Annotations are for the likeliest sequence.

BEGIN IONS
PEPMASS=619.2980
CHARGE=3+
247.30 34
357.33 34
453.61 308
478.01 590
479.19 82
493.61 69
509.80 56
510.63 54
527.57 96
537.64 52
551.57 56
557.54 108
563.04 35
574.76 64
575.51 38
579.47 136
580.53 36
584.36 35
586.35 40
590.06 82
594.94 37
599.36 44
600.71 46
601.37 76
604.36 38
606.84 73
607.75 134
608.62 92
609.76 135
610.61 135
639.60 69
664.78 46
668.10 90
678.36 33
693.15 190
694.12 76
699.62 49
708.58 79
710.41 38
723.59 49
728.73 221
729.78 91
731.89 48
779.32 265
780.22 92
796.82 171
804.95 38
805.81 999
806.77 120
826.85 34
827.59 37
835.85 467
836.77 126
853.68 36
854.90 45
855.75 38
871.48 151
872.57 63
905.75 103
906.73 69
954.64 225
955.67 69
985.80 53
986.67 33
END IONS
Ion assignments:
| m/z | ion |
|---|---|
| 708.58 | y6 |
| 871.48 | y7 +Y |
| 590.06 | y10²⁺ +HAV |
| 805.81 | y14²⁺ |
| 247.30 | b2 +FV |
| 678.36 | b6 |
| 985.80 | b9 +HAV |
| 493.61 | b9²⁺ |
| 579.47 | y5 or b5 |
| 668.10 | y12²⁺ or b12²⁺ |
| 872.57 | y7+i |
| 986.67 | b9+i |
Peptide: FVFQGVHAVYEGTMDR
Match probability: 90%
Elemental formula: C84H122N22O24S | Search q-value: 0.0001 | Stretches of unproven order: F1-V2, F3-V6, H7-V9, E11-R16

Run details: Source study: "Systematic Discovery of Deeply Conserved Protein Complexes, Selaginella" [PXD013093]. The sample material stems from Selaginella moellendorffii. The proteins had been digested by trypsin. The measurements were made on Orbitrap Fusion Lumos. Fragments were measured at unit resolution, so match them within 0.5 m/z.